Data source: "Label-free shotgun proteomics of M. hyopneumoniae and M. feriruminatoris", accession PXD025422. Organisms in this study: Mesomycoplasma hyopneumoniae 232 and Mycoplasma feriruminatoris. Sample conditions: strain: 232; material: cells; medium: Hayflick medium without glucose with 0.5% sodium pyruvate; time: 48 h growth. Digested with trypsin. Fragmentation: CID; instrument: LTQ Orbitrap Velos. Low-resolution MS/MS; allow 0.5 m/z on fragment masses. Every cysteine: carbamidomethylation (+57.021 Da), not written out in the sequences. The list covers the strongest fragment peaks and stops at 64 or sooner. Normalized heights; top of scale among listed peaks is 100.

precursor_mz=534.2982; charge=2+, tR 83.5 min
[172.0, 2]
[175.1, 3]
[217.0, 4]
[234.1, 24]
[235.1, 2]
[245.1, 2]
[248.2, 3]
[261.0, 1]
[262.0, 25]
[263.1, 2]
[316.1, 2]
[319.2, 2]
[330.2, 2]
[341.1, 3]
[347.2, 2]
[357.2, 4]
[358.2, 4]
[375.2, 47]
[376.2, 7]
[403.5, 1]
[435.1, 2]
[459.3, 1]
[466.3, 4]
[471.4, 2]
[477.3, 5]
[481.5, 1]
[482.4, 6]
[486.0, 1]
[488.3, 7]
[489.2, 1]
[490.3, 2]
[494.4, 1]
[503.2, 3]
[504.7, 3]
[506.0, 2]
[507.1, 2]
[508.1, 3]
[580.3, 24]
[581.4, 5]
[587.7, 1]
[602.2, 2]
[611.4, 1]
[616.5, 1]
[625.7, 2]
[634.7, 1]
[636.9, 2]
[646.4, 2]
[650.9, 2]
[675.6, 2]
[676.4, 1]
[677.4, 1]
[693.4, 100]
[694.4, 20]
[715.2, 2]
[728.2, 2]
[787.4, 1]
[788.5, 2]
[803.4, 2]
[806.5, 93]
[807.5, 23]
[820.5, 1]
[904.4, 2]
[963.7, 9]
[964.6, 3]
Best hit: NFILNFATK, 99%
Modifications: none
Elemental formula: C51H78N12O13
Monoisotopic mass: 1066.5811 Da
Error: +0.7 ppm
Share of listed intensity explained: 81%
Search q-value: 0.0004
Observed mass: 1066.582 Da
Ion assignments: 693.4: y6; 806.5: y7; 375.2: b3; 262.0: b2; 234.1: a2; 580.3: y5; 807.5: y7 isotope; 694.4: y6 isotope; 488.3: b4; 376.2: b3 isotope; 581.4: y5 isotope; 477.3: y8++; 357.2: b3-H2O; 466.3: y4; 248.2: y2; 245.1: b2-NH3; 803.4: b7-NH3; 471.4: b4-NH3; 602.2: b5; 489.2: b4 isotope